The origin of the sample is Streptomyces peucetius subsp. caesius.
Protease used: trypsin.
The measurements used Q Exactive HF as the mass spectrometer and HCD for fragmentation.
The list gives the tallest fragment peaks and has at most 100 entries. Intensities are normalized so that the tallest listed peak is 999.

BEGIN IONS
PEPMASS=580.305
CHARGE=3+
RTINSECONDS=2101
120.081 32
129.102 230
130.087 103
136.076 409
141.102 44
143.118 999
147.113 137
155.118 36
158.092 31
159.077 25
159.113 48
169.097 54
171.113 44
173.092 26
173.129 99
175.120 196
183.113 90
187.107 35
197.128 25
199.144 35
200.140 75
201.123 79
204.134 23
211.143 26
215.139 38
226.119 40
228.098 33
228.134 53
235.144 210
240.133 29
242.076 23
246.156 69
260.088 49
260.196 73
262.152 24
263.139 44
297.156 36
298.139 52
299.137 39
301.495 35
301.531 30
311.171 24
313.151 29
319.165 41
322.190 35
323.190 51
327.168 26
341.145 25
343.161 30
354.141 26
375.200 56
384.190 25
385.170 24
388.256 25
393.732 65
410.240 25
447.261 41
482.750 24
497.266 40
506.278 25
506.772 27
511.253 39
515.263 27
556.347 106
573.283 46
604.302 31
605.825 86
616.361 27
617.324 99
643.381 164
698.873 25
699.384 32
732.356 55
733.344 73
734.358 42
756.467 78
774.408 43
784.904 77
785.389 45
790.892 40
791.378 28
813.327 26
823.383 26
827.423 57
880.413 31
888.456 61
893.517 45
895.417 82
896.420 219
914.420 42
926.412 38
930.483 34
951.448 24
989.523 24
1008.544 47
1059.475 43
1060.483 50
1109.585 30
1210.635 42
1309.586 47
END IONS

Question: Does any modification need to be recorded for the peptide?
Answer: Yes, report carbamidomethylation on the N-terminus.

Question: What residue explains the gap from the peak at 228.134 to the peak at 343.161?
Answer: The peaks are 115.027 apart, matching aspartate (D) with residue mass 115.027.

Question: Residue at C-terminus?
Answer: The residue is lysine (K).

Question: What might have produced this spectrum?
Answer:
  [Carbamidomethyl]-LGDSVTTDHISPAGAIK [0.85]
  none of these [0.15]

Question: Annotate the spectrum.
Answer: y1 (147.113); y2 (260.196); y4 (388.256); y6 (556.347); y7 (643.381); y7^2 (322.190); y8 (756.467); y9 (893.517); y9^2 (447.261); y10 (1008.544); y11 (1109.585); y12 (1210.635); y12^2 (605.825); y14^2 (698.873); y16^2 (784.904); b1 (171.113); b2 (228.134); b3 (343.161); y1-H2O (129.102); y1-NH3 (130.087); b5-H2O (511.253); a1 (143.118); a2 (200.140); int(PAG) (226.119); int(GDS-H2O) (242.076); int(GDS) (260.088); int(PAGA) (297.156); int(SPAG) (313.151); int(TDH) (354.141); int(PAGAI) (410.240)

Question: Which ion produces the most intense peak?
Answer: The peak at m/z 143.118 belongs to a1, i.e. the first residue (L), charge 1+, minus CO.

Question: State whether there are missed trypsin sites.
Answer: No missed cleavages.